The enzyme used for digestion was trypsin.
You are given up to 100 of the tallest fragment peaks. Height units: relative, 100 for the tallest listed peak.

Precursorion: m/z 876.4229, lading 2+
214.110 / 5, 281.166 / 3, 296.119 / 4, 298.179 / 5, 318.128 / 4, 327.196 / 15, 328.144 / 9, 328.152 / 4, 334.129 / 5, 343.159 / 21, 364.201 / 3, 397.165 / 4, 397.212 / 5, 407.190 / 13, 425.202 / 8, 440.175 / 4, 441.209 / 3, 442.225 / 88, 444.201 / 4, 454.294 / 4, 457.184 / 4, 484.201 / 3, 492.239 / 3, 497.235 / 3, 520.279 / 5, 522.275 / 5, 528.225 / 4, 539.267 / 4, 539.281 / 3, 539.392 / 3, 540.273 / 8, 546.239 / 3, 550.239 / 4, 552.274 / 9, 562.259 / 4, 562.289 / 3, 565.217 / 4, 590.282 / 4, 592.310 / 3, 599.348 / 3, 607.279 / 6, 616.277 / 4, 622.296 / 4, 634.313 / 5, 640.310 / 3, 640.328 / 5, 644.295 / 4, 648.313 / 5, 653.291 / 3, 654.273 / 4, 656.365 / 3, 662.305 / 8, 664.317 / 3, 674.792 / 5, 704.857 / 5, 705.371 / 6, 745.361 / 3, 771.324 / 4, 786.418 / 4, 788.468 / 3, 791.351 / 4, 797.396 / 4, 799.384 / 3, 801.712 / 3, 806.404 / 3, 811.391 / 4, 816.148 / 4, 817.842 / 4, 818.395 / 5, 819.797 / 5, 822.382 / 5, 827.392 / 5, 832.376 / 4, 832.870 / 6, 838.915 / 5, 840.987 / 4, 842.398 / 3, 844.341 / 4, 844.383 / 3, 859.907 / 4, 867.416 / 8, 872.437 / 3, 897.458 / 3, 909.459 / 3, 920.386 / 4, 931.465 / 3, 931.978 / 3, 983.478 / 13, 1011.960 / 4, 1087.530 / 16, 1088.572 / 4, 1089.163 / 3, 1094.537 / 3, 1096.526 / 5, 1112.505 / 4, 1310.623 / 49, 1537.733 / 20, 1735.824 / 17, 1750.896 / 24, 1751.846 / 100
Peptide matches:
1. VNLDPTESVNYLMEK (99%)
Mods: none
Elemental formula: C76H122N18O27S
Error: -7.7 ppm
Explained intensity: 48%
Residues the ladder does not order: V1-L3, S8-V9, N10-Y11, M13-K15
Identified fragments:
ion	m/z
int. TES	318.128
b3+	327.196
int. NLD	343.159
y3+	407.190
b4-NH3+	425.202
b4+	442.225
y8++	492.239
y4+	520.279
b5+	539.281
y10++	607.279
b6+	640.328
y6+	797.396
y14-NH3++	818.395
p-H2O++	867.416
y8+	983.478
y9-H2O+	1094.537
y9+	1112.505
y11+	1310.623
p+	1751.846